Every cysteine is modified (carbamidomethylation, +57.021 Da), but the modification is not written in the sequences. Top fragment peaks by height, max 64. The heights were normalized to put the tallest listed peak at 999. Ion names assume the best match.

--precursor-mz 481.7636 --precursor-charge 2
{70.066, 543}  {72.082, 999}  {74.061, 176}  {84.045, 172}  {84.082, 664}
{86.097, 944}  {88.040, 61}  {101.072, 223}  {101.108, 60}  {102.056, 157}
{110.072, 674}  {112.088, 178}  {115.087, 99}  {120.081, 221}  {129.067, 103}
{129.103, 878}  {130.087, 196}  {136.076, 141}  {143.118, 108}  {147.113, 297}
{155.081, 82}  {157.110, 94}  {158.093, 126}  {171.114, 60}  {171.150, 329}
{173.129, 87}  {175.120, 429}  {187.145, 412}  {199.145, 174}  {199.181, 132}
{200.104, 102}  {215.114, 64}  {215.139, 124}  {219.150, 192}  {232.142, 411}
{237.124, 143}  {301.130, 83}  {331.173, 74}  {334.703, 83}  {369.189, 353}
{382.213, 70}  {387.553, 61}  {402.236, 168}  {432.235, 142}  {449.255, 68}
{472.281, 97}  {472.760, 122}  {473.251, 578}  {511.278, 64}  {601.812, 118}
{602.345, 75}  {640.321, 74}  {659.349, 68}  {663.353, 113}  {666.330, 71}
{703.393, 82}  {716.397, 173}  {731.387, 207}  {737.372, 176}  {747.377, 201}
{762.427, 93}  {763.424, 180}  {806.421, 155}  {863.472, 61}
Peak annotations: {"y1": 175.120, "y2": 232.142, "y6": 659.349, "y7": 806.421, "b5": 602.345, "b6": 731.387, "y1-H2O": 157.110, "y1-NH3": 158.093, "y2-NH3": 215.114, "a6": 703.393, "precursor-H2O 2+": 472.760, "precursor-NH3 2+": 473.251, "imm(V)": 72.082, "imm(E-H2O)": 84.045, "imm(Q)": 101.072, "imm(E)": 102.056, "imm(R-NH3)": 112.088, "imm(F)": 120.081}
Sequence: RFVQAEGR (confident, 99%)
Mods: none
Elemental formula: C41H67N15O12
Precursor error: +3.4 ppm
Intensity explained: 32%
Backbone bonds with an ion: 5 of 7
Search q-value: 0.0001
From protein: Tumor necrosis factor receptor type 1-associated DEATH domain protein (TRADD, Q15628)
Residues: 271-278
Observed mass: 961.513 Da

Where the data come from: The biological material was derived from Homo sapiens. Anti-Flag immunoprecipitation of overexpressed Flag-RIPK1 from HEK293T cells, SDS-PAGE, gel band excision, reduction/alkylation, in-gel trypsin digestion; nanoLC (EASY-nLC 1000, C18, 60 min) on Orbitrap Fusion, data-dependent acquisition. Conditions of this sample: strain: HEK293T; material: cells; genotype: overexpression of Flag-tagged human RIPK1; treatment: anti-Flag pull-down of Flag-RIPK1; extract: anti-Flag immunoprecipitate, in-gel tryptic digest. Proteins were cut into peptides with trypsin. Mass spectrometer Orbitrap Fusion, fragmentation HCD.